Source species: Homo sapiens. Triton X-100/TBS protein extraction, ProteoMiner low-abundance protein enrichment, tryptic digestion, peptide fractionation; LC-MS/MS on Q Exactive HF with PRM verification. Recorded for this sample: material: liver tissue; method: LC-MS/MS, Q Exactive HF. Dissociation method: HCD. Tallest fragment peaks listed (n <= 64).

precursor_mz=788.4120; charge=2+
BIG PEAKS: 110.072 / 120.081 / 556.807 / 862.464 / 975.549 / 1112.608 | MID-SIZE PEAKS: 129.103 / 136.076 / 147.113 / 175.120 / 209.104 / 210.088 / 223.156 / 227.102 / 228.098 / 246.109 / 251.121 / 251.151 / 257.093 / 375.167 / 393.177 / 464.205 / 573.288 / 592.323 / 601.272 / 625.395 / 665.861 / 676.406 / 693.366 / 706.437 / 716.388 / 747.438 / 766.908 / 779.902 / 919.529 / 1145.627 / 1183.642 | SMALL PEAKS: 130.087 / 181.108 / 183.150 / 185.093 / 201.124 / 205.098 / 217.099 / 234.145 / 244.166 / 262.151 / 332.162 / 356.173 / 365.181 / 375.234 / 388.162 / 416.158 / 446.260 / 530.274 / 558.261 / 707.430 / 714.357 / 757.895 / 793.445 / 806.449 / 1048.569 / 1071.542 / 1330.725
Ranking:
  [Carbamyl]-TTFAHLDATTVLSR: 99%
Mods: carbamylation on the N-terminus
Chemical formula: C68H110N20O23
Calculated monoisotopic mass: 1574.8053 Da
Matched intensity: 68%
Protein match: ATP synthase F(1) complex subunit beta, mitochondrial (ATP5F1B, P06576)
Protein positions: 374-387
Measured neutral mass: 1574.809 Da
Order not shown by the fragments: T9-V11
Interpreted peaks:
  862.464 y8
  975.549 y9
  110.072 immonium H
  1112.608 y10
  556.807 y10^2+
  120.081 immonium F
  228.098 b2-H2O
  747.438 y7
  1183.642 y11
  393.177 b3
  175.120 y1
  601.272 b5
  375.167 b3-H2O
  251.151 HL internal
  209.104 AH internal
  592.323 y11^2+
  223.156 HL-CO internal
  716.388 y13^2+
  246.109 b2
  779.902 prec-NH3^2+
  665.861 y12^2+
  676.406 y6
  1330.725 y12
  365.181 a3
  356.173 FAH internal
  262.151 y2
  714.357 b6
  201.124 TV internal
  181.108 AH-CO internal
  375.234 y3